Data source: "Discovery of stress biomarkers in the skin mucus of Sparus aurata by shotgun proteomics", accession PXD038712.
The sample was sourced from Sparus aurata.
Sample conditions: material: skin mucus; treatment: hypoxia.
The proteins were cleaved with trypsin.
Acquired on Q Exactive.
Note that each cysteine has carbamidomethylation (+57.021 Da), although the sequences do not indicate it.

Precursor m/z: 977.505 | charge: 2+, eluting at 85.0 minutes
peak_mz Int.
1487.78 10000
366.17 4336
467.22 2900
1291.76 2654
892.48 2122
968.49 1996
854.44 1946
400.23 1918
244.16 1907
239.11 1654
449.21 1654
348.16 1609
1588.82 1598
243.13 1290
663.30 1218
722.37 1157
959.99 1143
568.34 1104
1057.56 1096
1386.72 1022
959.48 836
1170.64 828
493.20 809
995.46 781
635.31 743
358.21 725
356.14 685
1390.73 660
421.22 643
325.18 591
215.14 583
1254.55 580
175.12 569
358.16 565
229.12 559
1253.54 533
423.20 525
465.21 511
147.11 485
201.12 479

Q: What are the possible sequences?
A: EVHTPGYLSSEQLLPQR
P(correct): 0.99

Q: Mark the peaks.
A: 1487.78 y_13, 366.17 b_3, 467.22 b_4, 968.49 precursor-H2O++, 854.44 y_15-H2O++, 400.23 y_3, 239.11 int HT, 449.21 b_4-H2O, 348.16 b_3-H2O, 1588.82 y_14, 1057.56 y_9, 1170.64 y_10, 1390.73 y_12, 175.12 y_1, 229.12 b_2, 201.12 a_2
Likely co-fragmented peptide: VAPEEHPVLLTEAPLNPK [z=2] - 147.11 y_1, 244.16 y_2, 358.21 y_3, 568.34 y_5, 663.30 b_6, 1291.76 y_12, 1386.72 b_13